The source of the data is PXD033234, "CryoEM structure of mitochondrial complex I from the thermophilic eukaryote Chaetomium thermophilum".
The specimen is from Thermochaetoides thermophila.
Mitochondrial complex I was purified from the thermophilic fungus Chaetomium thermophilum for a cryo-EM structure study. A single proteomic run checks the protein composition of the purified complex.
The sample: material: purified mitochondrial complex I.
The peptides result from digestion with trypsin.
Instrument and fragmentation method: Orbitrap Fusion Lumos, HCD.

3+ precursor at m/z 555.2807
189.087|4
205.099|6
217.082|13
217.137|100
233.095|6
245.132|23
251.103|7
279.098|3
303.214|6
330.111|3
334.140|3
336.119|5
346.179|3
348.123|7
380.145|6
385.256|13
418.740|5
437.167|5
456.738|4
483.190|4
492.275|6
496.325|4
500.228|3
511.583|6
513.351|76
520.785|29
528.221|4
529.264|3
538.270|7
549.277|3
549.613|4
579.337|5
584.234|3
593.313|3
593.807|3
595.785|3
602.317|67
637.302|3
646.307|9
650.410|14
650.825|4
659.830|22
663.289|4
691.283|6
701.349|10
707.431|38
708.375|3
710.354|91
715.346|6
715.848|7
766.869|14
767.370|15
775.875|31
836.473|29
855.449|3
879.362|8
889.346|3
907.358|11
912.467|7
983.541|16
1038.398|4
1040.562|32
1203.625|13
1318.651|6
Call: IMTDYGFEGHPLRK
Probability correct: 99%
Not ruled out: nothing close
Modifications: none; Formula: C75H114N20O21S; Calculated monoisotopic mass: 1662.8188 Da; Mass error: +0.9 ppm; Intensity explained: 85%; Cleavages seen: 11 of 13; Source protein: NADH-ubiquinone oxidoreductase 30.4 kDa subunit-like protein (CTHT_0043400, G0S8U1); Protein positions: 211-224; Protein's organism: Chaetomium thermophilum; Measured neutral mass: 1662.820 Da; Stretches of unproven order: P11-L12, R13-K14
Matched peaks: 303.214 (y2), 513.351 (y4), 650.410 (y5), 707.431 (y6), 836.473 (y7), 418.740 (y7^2+), 983.541 (y8), 492.275 (y8^2+), 1040.562 (y9), 520.785 (y9^2+), 1203.625 (y10), 602.317 (y10^2+), 1318.651 (y11), 659.830 (y11^2+), 710.354 (y12^2+), 775.875 (y13^2+), 245.132 (b2), 346.179 (b3), 496.325 (y4-NH3), 593.313 (y10-H2O^2+), 593.807 (y10-NH3^2+), 650.825 (y11-H2O^2+), 701.349 (y12-H2O^2+), 766.869 (y13-H2O^2+), 217.137 (a2), 549.277 (precursor-H2O^3+), 189.087 (int TD-CO), 205.099 (int MT-CO), 217.082 (int TD), 233.095 (int MT), 251.103 (int DY-CO), 279.098 (int DY), 330.111 (int MTD-H2O), 334.140 (int GFE), 336.119 (int DYG), 348.123 (int MTD), 380.145 (int TDY), 437.167 (int TDYG), 483.190 (int DYGF), 549.613 (precursor-H2O^3+ M+1), 767.370 (y13-H2O^2+ M+1)